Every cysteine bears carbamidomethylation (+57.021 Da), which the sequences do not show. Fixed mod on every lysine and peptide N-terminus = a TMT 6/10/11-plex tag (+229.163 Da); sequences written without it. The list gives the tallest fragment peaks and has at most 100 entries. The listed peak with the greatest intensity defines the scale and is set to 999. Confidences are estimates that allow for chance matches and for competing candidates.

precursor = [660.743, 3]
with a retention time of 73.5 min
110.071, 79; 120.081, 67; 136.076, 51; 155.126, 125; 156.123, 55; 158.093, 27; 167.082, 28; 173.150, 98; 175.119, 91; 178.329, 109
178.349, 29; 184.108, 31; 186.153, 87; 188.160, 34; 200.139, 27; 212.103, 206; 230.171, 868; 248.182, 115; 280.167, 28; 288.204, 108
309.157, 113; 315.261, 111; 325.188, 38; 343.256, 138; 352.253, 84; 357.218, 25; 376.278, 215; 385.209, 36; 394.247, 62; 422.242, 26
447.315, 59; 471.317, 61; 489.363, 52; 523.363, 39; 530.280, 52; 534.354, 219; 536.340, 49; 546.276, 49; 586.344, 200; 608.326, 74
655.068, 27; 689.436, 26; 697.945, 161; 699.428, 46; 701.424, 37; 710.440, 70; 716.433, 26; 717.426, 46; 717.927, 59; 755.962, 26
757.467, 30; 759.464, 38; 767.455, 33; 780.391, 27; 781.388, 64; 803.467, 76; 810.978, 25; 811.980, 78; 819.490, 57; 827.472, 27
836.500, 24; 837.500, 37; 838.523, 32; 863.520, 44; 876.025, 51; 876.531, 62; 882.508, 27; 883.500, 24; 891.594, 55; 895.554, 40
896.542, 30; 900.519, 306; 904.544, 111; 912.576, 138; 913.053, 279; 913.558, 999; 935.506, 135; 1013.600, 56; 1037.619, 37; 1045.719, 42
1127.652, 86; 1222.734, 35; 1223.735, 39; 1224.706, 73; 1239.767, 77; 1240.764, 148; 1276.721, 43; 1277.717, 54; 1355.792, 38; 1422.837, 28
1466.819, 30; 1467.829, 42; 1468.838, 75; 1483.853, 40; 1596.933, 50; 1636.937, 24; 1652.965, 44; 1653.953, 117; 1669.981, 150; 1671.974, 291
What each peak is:
ion	m/z
y1	376.278
y2	447.315
y5	1045.719
y5²⁺	523.363
y8²⁺	697.945
y10²⁺	819.490
b1	343.256
b2	471.317
b3	586.344
b4	699.428
b6	935.506
b9²⁺	767.455
y8-NH3²⁺	689.436
y10-NH3²⁺	810.978
a1	315.261
prec-NH3³⁺	655.068
tag ion	230.171
Candidates:
1. LQDLVDKLQAK with a sodium ion in place of a proton (+21.982 Da) (unlocalised) (0.90)
Observed mass: 1979.207 Da

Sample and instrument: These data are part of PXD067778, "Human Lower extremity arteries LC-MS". Sample: Homo sapiens. The peptides come from proteins digested with trypsin. Acquired on TripleTOF 5600 with HCD.